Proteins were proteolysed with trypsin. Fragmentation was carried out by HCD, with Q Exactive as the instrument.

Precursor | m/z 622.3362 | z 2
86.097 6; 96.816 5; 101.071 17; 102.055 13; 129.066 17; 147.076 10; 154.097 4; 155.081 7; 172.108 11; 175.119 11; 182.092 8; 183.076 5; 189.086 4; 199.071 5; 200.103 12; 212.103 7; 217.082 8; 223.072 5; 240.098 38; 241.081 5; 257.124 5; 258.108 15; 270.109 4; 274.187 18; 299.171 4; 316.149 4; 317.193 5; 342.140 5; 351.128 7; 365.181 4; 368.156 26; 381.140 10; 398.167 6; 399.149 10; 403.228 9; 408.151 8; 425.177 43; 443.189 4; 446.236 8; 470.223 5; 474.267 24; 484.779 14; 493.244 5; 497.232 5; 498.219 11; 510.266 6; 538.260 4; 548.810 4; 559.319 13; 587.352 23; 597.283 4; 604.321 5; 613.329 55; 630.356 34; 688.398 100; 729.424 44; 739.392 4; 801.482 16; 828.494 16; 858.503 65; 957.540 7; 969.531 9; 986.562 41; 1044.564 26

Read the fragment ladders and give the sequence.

Precursor m/z 622.3362 at 2+ works out to 1242.658 Da neutral mass.

From a start of water plus a proton (19.018), the y ions read from the C-terminal end:
y1 175.119: +156.101 = R
y3 317.193: +142.074 = maybe A + A
y4 446.236: +129.043 = E
y5 559.319: +113.083 = L/I
y6 630.356: +71.037 = A
y7 729.424: +99.068 = V
y8 828.494: +99.070 = V
y9 957.540: +129.046 = E
y10 1044.564: +87.024 = S
Mass difference, last y ion to MH+: 199.10 = a mass that would fit A + Q

These steps get as far as [199.10 Da]SEVVALE[142.074 Da]R, leaving the gaps open. Read L as L or I.

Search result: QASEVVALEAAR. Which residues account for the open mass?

199.10 = QA (calculated 199.096)
142.074 = AA (calculated 142.074)
The peptide's calculated mass is 1242.657 Da.

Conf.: 0.99
Identified fragments:
- 175.12: y1
- 317.19: y3
- 446.24: y4
- 559.32: y5
- 630.36: y6
- 729.42: y7
- 828.49: y8
- 957.54: y9
- 1044.56: y10
- 200.10: b2
- 182.09: b2-H2O
- 183.08: b2-NH3
- 270.11: b3-NH3
- 398.17: b4-H2O
- 399.15: b4-NH3
- 497.23: b5-H2O
- 498.22: b5-NH3
- 597.28: b6-NH3
- 101.07: a1
- 172.11: a2
- 613.33: p-H2O(2+)
- 316.15: int(SEV)
- 86.10: imm(L/I)
- 102.06: imm(E)
Probably mixed in: EQQGITLAEVR (2+), giving b2 258.11, y2 274.19, y3 403.23, b4 443.19, y4 474.27, y5 587.35, y6 688.40, y7 801.48, y8 858.50, y9 986.56